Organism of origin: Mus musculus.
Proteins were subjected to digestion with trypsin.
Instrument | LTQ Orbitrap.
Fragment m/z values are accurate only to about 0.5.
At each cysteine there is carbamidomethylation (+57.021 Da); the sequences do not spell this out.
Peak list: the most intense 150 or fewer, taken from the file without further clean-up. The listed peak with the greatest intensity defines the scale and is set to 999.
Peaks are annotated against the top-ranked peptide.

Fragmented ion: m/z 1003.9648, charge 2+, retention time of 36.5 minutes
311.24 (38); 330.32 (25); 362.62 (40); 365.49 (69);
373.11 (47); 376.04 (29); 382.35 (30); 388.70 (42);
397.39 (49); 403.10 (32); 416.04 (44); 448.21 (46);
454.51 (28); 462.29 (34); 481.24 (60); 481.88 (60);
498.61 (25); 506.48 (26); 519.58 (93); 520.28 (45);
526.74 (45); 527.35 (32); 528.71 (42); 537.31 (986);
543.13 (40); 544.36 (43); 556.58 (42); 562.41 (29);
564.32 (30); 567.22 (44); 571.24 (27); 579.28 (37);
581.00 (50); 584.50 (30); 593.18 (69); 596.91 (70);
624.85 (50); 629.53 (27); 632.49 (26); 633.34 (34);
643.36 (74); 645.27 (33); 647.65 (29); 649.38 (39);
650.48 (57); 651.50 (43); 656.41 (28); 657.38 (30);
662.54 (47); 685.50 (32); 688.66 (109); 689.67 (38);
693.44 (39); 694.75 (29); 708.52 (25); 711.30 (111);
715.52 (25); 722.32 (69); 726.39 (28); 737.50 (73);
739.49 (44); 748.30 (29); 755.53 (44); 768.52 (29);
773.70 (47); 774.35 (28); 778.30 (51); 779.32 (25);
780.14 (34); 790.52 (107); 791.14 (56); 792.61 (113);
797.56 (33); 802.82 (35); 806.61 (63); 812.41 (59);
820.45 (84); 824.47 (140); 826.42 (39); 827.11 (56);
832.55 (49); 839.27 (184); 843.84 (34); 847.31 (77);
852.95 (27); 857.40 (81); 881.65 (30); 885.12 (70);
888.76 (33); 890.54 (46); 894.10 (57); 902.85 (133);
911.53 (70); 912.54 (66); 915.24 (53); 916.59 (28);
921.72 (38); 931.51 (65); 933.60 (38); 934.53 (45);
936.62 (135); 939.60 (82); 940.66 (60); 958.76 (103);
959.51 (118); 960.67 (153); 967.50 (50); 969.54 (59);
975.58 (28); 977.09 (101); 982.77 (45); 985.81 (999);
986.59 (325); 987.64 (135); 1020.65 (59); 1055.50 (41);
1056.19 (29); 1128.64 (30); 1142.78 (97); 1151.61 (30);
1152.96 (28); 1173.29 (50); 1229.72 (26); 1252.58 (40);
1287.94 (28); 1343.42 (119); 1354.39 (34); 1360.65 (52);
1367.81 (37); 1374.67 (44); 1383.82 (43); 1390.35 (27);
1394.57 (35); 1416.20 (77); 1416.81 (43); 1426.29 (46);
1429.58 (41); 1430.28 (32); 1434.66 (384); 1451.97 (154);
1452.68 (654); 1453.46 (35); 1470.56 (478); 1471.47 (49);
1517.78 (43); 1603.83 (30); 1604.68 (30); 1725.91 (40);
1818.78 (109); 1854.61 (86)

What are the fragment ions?
403.10: b_4
462.29: a_5
520.28: y_5-NH3
537.31: y_5
633.34: y_6-NH3
650.48: y_6
737.50: y_7
778.30: b_9
779.32: b_9 M+1
824.47: y_8
847.31: b_10-H2O
902.85: y_20++
911.53: y_9
1055.50: y_11
1142.78: y_12
1252.58: b_15-H2O
1343.42: y_15
1452.68: b_17-H2O
1470.56: b_17
1471.47: b_17 M+1
1517.78: y_17
1854.61: b_21

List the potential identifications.
MAVTSSSGGSSGSSSSIPSAEK(+6) (almost certain)

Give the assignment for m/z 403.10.
For m/z 403.10, the assignment is b_4: the first 4 residues (MAVT), charge 1+.

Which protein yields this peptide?
Myosin phosphatase Rho-interacting protein (Mprip, P97434), residues 175 to 196 (not unique: other genes encoding it, 1).

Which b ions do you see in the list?
b4, b9, b17 and b21.

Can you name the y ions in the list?
y5, y6, y7, y8, y9, y11, y12, y15, y17 and y20.